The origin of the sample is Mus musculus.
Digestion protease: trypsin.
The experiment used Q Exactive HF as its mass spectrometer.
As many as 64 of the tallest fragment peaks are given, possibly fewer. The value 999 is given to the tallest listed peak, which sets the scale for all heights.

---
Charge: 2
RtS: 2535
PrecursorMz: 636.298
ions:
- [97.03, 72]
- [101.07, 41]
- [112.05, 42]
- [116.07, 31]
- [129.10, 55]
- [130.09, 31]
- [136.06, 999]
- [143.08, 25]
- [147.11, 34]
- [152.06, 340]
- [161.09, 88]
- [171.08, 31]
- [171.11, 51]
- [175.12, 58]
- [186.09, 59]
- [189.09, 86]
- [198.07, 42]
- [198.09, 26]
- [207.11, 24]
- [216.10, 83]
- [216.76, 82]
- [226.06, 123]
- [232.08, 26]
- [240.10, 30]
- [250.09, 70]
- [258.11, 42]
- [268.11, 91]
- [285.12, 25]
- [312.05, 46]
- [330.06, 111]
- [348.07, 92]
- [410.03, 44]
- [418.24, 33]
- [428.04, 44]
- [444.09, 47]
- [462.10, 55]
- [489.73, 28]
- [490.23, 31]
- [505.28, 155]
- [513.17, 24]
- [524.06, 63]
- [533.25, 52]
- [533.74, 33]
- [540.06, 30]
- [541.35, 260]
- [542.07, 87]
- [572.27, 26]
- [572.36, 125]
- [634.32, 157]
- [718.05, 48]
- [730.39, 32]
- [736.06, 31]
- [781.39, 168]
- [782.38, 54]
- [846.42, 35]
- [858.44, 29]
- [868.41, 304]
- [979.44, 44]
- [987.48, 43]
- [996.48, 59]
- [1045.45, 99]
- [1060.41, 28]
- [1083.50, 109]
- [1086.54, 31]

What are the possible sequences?
#1 TSSQSFESGSVR, high, 99%

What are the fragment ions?
868.41 -> y8 | 781.39 -> y7 | 634.32 -> y6 | 505.28 -> y5 | 1083.50 -> y10 | 161.09 -> a2 | 189.09 -> b2 | 996.48 -> y9 | 175.12 -> y1 | 533.25 -> y10-H2O(2+) | 979.44 -> y9-NH3 | 258.11 -> b3-H2O | 101.07 -> imm(Q) | 533.74 -> y10-NH3(2+) | 418.24 -> y4 | 490.23 -> y9-NH3(2+) | 171.08 -> b2-H2O | 489.73 -> y9-H2O(2+)

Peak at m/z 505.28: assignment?
m/z 505.28: y5, the last 5 residues (SGSVR), charge 1+.